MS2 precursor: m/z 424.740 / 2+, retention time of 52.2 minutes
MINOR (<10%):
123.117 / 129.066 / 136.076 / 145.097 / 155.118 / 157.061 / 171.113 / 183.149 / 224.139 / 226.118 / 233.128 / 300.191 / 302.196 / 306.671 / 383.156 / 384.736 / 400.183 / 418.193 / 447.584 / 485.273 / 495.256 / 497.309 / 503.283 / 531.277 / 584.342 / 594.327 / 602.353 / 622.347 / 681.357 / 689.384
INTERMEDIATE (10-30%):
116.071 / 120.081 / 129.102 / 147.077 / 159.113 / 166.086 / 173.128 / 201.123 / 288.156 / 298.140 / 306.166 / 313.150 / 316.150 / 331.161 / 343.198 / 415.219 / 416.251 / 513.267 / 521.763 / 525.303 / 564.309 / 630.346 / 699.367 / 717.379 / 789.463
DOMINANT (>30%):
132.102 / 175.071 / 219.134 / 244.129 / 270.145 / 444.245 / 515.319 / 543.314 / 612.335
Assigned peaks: 132.102: y1 | 219.134: y2 | 306.166: y3 | 244.129: b2 | 331.161: b3 | 444.245: b4 | 543.314: b5 | 630.346: b6 | 717.379: b7 | 201.123: y2-H2O | 288.156: y3-H2O | 226.118: b2-H2O | 313.150: b3-H2O | 525.303: b5-H2O | 612.335: b6-H2O | 306.671: b6-H2O^2 | 699.367: b7-H2O | 416.251: a4 | 515.319: a5 | 602.353: a6 | 689.384: a7 | 147.077: internal-SS-CO | 157.061: internal-SS-H2O | 175.071: internal-SS | 298.140: internal-DSL-H2O | 300.191: internal-SLV | 316.150: internal-DSL | 415.219: internal-DSLV
Sequences that fit: {"KDSLVSSL": 0.90}
Modified residues: none
Formula: C36H65N9O14
Calculated monoisotopic mass: 847.4651 Da
Explained intensity: 64%
Bond coverage: 6 of 7
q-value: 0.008
Protein: Cleavage and polyadenylation specificity factor subunit 2 (CPSF2, Q9P2I0)
Position in protein: 611-618
Protein's organism: Homo sapiens
Observed mass: 847.465 Da
Residues whose order the peaks leave open: K1-D2

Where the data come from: The sample is from Homo sapiens. The spectra come from peptides that were not subjected to protease digestion. The mass spectrometer used was Orbitrap Fusion Lumos, with HCD as the fragmentation method.